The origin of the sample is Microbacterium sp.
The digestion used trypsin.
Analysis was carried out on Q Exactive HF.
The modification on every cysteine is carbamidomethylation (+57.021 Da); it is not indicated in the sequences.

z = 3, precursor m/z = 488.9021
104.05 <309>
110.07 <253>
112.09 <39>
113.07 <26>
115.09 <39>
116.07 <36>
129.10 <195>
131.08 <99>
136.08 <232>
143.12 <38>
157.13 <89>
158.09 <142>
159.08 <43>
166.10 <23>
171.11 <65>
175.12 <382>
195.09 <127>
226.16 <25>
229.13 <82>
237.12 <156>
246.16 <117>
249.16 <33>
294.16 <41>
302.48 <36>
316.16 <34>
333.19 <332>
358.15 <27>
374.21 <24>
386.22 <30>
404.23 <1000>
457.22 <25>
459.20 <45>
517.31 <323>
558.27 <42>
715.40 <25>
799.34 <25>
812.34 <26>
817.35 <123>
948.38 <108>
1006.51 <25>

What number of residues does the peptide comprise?
It has 14 residues.

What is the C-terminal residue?
Arginine, R.

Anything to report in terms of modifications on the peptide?
No modification to report.

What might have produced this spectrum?
* TYGHVSDGMIASAR - 99%

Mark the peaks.
175.12 y1 | 246.16 y2 | 333.19 y3 | 404.23 y4 | 517.31 y5 | 1006.51 y10 | 459.20 b4 | 558.27 b5 | 817.35 b8 | 948.38 b9 | 158.09 y1-NH3 | 229.13 y2-NH3 | 316.16 y3-NH3 | 386.22 y4-H2O | 799.34 b8-H2O | 237.12 a2 | 131.08 AS-CO internal | 159.08 AS internal | 195.09 GH internal | 294.16 GHV internal | 457.22 YGHV internal | 104.05 imm. M | 110.07 imm. H | 112.09 imm. R-NH3 | 136.08 imm. Y

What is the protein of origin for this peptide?
Phenylalanine--tRNA ligase beta subunit (pheT, A0AAJ5VDG8, Microbacterium maritypicum), residues 115 to 128.